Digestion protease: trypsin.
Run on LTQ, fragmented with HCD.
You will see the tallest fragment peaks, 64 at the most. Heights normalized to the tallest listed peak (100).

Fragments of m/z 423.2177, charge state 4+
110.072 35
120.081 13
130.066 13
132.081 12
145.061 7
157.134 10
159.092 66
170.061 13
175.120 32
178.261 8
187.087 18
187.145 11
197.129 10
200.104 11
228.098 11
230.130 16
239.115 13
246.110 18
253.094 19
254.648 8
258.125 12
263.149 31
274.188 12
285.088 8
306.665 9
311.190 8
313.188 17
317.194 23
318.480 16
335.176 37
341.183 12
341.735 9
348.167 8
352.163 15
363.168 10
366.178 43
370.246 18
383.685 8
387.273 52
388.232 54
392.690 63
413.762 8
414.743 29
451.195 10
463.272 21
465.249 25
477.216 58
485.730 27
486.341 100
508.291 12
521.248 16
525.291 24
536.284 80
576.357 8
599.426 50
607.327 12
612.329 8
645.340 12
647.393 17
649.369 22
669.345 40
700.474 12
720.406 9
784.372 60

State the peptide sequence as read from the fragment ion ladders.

The precursor at m/z 423.2177 with charge 4+ has a neutral mass of 1688.842 Da.

y series read C-terminus first; origin at water plus a proton (19.018):
y1 175.120: +156.102 = R
y3 317.194: +142.074 = perhaps A + A
y4 388.232: +71.038 = A
y5 525.291: +137.059 = H
y7 669.345: +144.054 = a gap that may be G + S (this step gives no order)
y8 784.372: +115.027 = D
Subtract the last y ion from the whole peptide (MH+): 905.48 = a gap, left open

Starting from a proton (1.007), the b series reads from the N-terminus:
b ion 366.178: +365.171 = a gap, left open
b ion 465.249: +99.071 = V
b ion 536.284: +71.035 = A
b ion 649.369: +113.085 = L/I
b ion 720.406: +71.037 = A

b 720.406 plus y 784.372 differs from the neutral mass plus two protons by 186.08 = W

What the steps support is [gap 365.171]VALAWD[gap 144.054]HA[gap 142.074]R; they leave the rest open. Mass does not tell L from I, so L stands for either.

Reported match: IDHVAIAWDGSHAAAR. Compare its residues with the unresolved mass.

365.171 Da is IDH, whose residues add up to 365.170.
144.054 Da is GS, whose residues add up to 144.053.
142.074 Da is AA, whose residues add up to 142.074.
The peptide's calculated mass is 1688.838 Da.

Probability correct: 99%
Explained peaks: [(110.072, "H immonium"), (159.092, "W immonium"), (175.120, "y1+"), (230.130, "AW-CO internal"), (253.094, "DH internal"), (258.125, "AW internal"), (263.149, "y5++"), (306.665, "y6++"), (317.194, "y3+"), (335.176, "y7++"), (348.167, "b3-H2O+"), (352.163, "DHV internal"), (366.178, "b3+"), (383.685, "y8-H2O++"), (388.232, "y4+"), (392.690, "y8++"), (465.249, "b4+"), (477.216, "y9-NH3++"), (485.730, "y9++"), (508.291, "a5+"), (521.248, "y10++"), (525.291, "y5+"), (536.284, "b5+"), (649.369, "b6+"), (669.345, "y7+"), (720.406, "b7+"), (784.372, "y8+")]
Looks chimeric with: SGTLVLVR, 2+, precursor 422.77. Ions: b2+ 145.061, b3+ 246.110, y2+ 274.188, y3+ 387.273, y4+ 486.341, y5+ 599.426, y6+ 700.474